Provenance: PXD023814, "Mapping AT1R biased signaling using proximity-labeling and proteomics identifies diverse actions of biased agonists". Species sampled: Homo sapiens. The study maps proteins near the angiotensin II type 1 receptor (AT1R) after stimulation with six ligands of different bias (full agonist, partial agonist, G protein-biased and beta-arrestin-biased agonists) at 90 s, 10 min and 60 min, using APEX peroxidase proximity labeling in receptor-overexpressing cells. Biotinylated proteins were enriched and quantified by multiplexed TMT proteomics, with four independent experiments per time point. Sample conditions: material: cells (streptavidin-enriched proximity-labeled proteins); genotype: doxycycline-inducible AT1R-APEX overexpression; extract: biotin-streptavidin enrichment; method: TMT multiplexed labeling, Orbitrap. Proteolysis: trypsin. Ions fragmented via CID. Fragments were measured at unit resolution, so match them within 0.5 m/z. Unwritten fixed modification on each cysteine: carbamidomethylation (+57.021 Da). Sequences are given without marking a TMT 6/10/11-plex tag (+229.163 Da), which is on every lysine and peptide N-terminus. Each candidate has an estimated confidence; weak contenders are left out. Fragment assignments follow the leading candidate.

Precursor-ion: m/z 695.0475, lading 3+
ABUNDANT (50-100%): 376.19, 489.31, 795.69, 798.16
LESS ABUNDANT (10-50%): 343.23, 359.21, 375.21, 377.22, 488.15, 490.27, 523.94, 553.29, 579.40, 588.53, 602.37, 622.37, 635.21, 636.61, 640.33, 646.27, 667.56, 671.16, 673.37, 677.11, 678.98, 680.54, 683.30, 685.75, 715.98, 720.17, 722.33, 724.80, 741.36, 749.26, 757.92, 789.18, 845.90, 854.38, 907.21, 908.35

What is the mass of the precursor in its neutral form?
2082.121 Da, where the mass equals 3 times (m/z − 1.00728).

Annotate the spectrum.
359.21 [y3 +PSR]; 488.15 [y4 +E]; 635.21 [y5 +F]; 908.35 [y8 +DSA]; 722.33 [y13++]; 343.23 [b1 +L]; 553.29 [b3 +PL]; 640.33 [b4 +S]; 523.94 [b8++]; 588.53 [b9++ +E]; 646.27 [b10++ +D]; 724.80 [b12++ +SA]; 798.16 [b13++ +F]; 622.37 [b4-H2O]; 579.40 [b9-H2O++]; 680.54 [b11-H2O++]; 715.98 [b12-H2O++]

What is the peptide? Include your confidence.
LPLSPPLVEDSAFEPSR (almost certain, 99%)